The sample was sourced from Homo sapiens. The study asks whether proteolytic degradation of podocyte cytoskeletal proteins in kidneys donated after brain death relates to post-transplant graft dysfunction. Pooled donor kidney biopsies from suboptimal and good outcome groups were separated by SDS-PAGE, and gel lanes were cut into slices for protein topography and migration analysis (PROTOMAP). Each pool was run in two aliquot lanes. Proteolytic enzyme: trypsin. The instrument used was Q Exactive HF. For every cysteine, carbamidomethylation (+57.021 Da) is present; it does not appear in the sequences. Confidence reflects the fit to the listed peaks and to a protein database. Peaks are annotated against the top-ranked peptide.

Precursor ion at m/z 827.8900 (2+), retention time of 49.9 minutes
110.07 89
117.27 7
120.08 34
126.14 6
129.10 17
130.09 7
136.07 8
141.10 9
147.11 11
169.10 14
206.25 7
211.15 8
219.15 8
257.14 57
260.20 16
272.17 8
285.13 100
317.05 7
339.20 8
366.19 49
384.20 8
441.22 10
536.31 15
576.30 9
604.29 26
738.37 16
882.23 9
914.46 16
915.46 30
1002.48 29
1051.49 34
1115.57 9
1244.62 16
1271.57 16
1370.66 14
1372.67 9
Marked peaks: b2 = 285.13, H immonium = 110.07, a2 = 257.14, b3-H2O = 366.19, F immonium = 120.08, y9 = 1051.49, b5 = 604.29, y1-H2O = 129.10, y11 = 1271.57, y6 = 738.37, y2 = 260.20, y4 = 536.31, y12 = 1370.66, y1 = 147.11, b4 = 441.22, a5 = 576.30, Y immonium = 136.07, b3 = 384.20, y1-NH3 = 130.09
Best candidate: HFVGYPTN(deam)SDFELK
Estimated confidence: strong
Close rivals: n/a
Calculated mass: 1653.7675 Da
Error: -1.2 ppm
Matched intensity: 73%
Bonds covered: 8 of 13
From protein: Prostaglandin reductase 1 (PTGR1, Q14914)
Protein's organism: Homo sapiens